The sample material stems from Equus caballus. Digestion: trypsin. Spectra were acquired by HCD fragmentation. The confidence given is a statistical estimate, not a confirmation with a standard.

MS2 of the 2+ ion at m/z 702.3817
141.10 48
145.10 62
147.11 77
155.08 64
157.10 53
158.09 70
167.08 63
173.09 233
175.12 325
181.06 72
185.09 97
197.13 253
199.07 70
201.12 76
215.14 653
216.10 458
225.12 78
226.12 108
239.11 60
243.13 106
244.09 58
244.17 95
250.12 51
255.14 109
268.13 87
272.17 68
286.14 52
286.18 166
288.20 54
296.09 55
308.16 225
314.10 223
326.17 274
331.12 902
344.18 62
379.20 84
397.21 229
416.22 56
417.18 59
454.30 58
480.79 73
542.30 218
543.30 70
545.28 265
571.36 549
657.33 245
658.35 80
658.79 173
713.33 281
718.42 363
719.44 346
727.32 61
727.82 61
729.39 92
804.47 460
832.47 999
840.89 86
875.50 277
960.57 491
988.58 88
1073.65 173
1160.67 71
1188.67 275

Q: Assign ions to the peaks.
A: 175.12 is y(1), 288.20 is y(2), 571.36 is y(5), 718.42 is y(6), 832.47 is y(7), 960.57 is y(8), 480.79 is y(8)^2+, 1073.65 is y(9), 1188.67 is y(10), 216.10 is b(2), 331.12 is b(3), 158.09 is y(1)-NH3, 199.07 is b(2)-NH3, 314.10 is b(3)-NH3, 157.10 is int(PS-CO), 167.08 is int(PS-H2O), 185.09 is int(PS), 244.09 is int(QD)

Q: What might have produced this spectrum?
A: SQDIKNFPSVLR (fairly confident, 90%)
Likely interfering peptide: EITALAPSTMKIK, 2+, precursor 701.90. Ions: 147.11 is y(1), 243.13 is b(2), 344.18 is b(3), 804.47 is y(7), 875.50 is y(8), 988.58 is y(9), 1160.67 is y(11)